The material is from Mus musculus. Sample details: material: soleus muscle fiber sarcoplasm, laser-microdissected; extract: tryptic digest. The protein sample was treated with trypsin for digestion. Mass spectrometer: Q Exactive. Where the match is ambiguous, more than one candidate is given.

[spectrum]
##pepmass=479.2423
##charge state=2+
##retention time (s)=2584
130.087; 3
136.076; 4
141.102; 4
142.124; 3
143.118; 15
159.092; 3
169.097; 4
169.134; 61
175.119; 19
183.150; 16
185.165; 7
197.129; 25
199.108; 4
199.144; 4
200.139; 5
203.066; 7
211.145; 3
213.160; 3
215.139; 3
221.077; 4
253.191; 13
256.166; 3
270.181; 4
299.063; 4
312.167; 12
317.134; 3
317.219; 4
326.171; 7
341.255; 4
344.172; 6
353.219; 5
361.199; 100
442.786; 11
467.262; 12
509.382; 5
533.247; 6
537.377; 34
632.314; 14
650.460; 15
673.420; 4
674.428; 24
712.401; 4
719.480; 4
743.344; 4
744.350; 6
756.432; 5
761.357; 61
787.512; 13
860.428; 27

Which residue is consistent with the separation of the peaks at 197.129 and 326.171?
For a gap of 129.042, the match is glutamate (E), with residue mass 129.043.

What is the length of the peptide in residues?
8 residues.

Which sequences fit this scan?
PVEVGDWR
How sure: 0.99

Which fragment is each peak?
immonium W (159.092), a2 (169.134), y1 (175.119), b2 (197.129), b3 (326.171), y2-NH3 (344.172), y2 (361.199), y4 (533.247), y5 (632.314), y6-H2O (743.344), y6 (761.357), y7 (860.428)